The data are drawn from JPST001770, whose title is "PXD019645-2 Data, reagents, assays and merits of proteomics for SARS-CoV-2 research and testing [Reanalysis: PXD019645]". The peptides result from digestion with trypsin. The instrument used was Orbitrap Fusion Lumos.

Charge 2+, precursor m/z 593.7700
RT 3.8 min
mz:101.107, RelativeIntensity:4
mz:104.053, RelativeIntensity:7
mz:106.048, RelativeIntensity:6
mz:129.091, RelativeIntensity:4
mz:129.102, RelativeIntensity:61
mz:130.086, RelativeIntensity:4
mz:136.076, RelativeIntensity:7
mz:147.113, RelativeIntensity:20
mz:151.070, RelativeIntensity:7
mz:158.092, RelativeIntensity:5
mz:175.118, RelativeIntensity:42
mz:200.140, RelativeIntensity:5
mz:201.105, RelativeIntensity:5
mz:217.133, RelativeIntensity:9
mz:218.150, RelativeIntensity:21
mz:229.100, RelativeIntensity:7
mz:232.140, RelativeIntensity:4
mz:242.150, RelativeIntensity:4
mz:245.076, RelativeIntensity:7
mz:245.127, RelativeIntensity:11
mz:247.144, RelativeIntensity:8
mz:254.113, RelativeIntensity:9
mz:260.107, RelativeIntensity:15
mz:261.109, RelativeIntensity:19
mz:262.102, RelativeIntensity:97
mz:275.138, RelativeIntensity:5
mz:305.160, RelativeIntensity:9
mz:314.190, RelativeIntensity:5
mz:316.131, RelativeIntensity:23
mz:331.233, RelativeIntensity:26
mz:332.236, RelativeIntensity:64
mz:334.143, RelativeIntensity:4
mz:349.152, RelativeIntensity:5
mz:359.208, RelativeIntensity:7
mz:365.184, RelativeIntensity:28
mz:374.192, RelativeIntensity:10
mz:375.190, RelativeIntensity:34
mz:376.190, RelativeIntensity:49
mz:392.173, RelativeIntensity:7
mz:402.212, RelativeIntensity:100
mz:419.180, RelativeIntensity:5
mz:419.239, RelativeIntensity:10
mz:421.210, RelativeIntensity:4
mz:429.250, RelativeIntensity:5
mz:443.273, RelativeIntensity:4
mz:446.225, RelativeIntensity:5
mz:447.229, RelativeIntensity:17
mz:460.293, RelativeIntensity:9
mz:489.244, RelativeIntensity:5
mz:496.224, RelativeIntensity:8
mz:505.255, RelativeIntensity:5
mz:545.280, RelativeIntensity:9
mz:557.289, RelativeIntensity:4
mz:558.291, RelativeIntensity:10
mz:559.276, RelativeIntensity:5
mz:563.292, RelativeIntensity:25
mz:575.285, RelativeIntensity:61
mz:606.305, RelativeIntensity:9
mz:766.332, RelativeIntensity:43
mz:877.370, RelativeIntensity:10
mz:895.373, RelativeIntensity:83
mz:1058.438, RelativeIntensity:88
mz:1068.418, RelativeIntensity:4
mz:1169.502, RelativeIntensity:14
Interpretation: KYEC[Carbamidomethyl]TIC[Carbamidomethyl]GR
Probability: 0.99
Runners-up: none close
Modified residues: carbamidomethylation on C4 and carbamidomethylation on C7
Calculated mass: 1185.5271 Da
Error: -1.4 ppm
Intensity explained: 26%
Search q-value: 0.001
Measured neutral mass: 1185.525 Da
Fragment assignments:
mz:101.107, RelativeIntensity:4, annotation:a1
mz:104.053, RelativeIntensity:7, annotation:n/a
mz:106.048, RelativeIntensity:6, annotation:n/a
mz:129.091, RelativeIntensity:4, annotation:n/a
mz:129.102, RelativeIntensity:61, annotation:n/a
mz:130.086, RelativeIntensity:4, annotation:n/a
mz:136.076, RelativeIntensity:7, annotation:Imm-Y
mz:147.113, RelativeIntensity:20, annotation:n/a
mz:151.070, RelativeIntensity:7, annotation:n/a
mz:158.092, RelativeIntensity:5, annotation:y1-NH3
mz:175.118, RelativeIntensity:42, annotation:y1
mz:200.140, RelativeIntensity:5, annotation:n/a
mz:201.105, RelativeIntensity:5, annotation:n/a
mz:217.133, RelativeIntensity:9, annotation:n/a
mz:218.150, RelativeIntensity:21, annotation:n/a
mz:229.100, RelativeIntensity:7, annotation:n/a
mz:232.140, RelativeIntensity:4, annotation:y2
mz:242.150, RelativeIntensity:4, annotation:n/a
mz:245.076, RelativeIntensity:7, annotation:n/a
mz:245.127, RelativeIntensity:11, annotation:n/a
mz:247.144, RelativeIntensity:8, annotation:n/a
mz:254.113, RelativeIntensity:9, annotation:n/a
mz:260.107, RelativeIntensity:15, annotation:n/a
mz:261.109, RelativeIntensity:19, annotation:n/a
mz:262.102, RelativeIntensity:97, annotation:n/a
mz:275.138, RelativeIntensity:5, annotation:b2-NH3
mz:305.160, RelativeIntensity:9, annotation:n/a
mz:314.190, RelativeIntensity:5, annotation:n/a
mz:316.131, RelativeIntensity:23, annotation:n/a
mz:331.233, RelativeIntensity:26, annotation:n/a
mz:332.236, RelativeIntensity:64, annotation:n/a
mz:334.143, RelativeIntensity:4, annotation:n/a
mz:349.152, RelativeIntensity:5, annotation:n/a
mz:359.208, RelativeIntensity:7, annotation:n/a
mz:365.184, RelativeIntensity:28, annotation:n/a
mz:374.192, RelativeIntensity:10, annotation:n/a
mz:375.190, RelativeIntensity:34, annotation:n/a
mz:376.190, RelativeIntensity:49, annotation:n/a
mz:392.173, RelativeIntensity:7, annotation:y3
mz:402.212, RelativeIntensity:100, annotation:n/a
mz:419.180, RelativeIntensity:5, annotation:n/a
mz:419.239, RelativeIntensity:10, annotation:n/a
mz:421.210, RelativeIntensity:4, annotation:b3
mz:429.250, RelativeIntensity:5, annotation:n/a
mz:443.273, RelativeIntensity:4, annotation:n/a
mz:446.225, RelativeIntensity:5, annotation:n/a
mz:447.229, RelativeIntensity:17, annotation:n/a
mz:460.293, RelativeIntensity:9, annotation:n/a
mz:489.244, RelativeIntensity:5, annotation:n/a
mz:496.224, RelativeIntensity:8, annotation:n/a
mz:505.255, RelativeIntensity:5, annotation:y4
mz:545.280, RelativeIntensity:9, annotation:n/a
mz:557.289, RelativeIntensity:4, annotation:n/a
mz:558.291, RelativeIntensity:10, annotation:n/a
mz:559.276, RelativeIntensity:5, annotation:n/a
mz:563.292, RelativeIntensity:25, annotation:n/a
mz:575.285, RelativeIntensity:61, annotation:n/a
mz:606.305, RelativeIntensity:9, annotation:y5
mz:766.332, RelativeIntensity:43, annotation:y6
mz:877.370, RelativeIntensity:10, annotation:y7-H2O
mz:895.373, RelativeIntensity:83, annotation:y7
mz:1058.438, RelativeIntensity:88, annotation:y8
mz:1068.418, RelativeIntensity:4, annotation:n/a
mz:1169.502, RelativeIntensity:14, annotation:n/a